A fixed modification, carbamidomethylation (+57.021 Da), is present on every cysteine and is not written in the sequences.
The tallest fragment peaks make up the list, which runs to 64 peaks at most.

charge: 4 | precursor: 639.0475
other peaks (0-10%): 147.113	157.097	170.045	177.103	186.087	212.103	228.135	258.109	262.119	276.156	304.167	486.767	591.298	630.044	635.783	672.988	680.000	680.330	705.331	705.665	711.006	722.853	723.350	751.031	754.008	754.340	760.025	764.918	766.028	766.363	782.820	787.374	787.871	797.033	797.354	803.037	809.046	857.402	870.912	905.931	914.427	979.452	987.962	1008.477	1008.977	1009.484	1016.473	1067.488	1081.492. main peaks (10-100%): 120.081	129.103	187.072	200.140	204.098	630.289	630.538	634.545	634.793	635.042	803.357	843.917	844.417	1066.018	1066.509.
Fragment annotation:
- 204.098: y2 +NA
- 987.962: y18(2+)
- 157.097: b2 +VG
- 304.167: b3 +F
- 1008.977: b19(2+)
- 672.988: b19(3+)
- 1066.509: b20(2+) +N(deam)
- 186.087: y2-H2O
- 187.072: y2-NH3
- 258.109: y3-NH3
- 979.452: y18-NH3(2+)
- 129.103: a2
- 634.545: p-H2O(4+)
- 634.793: p-NH3(4+)
- 120.081: F immonium
- 635.042: p-NH3(4+) iso1
- 1009.484: b19(2+) iso1
Best hit: VGFSTSSLHSHGVKCGDLFN(deam)FANA (50%)

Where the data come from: Sample details: material: tempeh; extract: SDS lysate, S-Trap tryptic peptides. Cleavage enzyme: trypsin. The measurements used Orbitrap Exploris 480 as the mass spectrometer and HCD for fragmentation.